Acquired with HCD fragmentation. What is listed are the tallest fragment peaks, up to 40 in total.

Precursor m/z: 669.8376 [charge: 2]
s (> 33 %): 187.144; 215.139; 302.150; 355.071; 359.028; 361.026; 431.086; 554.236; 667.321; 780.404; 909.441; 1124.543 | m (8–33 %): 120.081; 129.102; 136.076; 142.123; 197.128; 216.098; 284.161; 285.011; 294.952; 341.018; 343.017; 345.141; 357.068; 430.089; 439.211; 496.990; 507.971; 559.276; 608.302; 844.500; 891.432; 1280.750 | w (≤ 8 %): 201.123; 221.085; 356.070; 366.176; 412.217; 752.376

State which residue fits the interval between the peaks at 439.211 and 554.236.
gap=115.025; residue=aspartate (D); residue mass=115.027

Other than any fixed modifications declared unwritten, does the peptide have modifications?
No.

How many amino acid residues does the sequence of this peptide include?
Residue count: 11.

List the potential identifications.
* LTSQEILDHPW [0.99]

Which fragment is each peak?
  667.321 y5
  302.150 y2
  1124.543 y9
  215.139 b2
  187.144 a2
  780.404 y6
  554.236 y4
  909.441 y7
  216.098 SQ internal
  891.432 y7-H2O
  559.276 b5
  345.141 SQE internal
  284.161 b3-H2O
  197.128 b2-H2O
  439.211 y3
  412.217 b4-H2O
  366.176 LDH internal

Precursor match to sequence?
Calc. m/z 669.8381, error -0.7 ppm.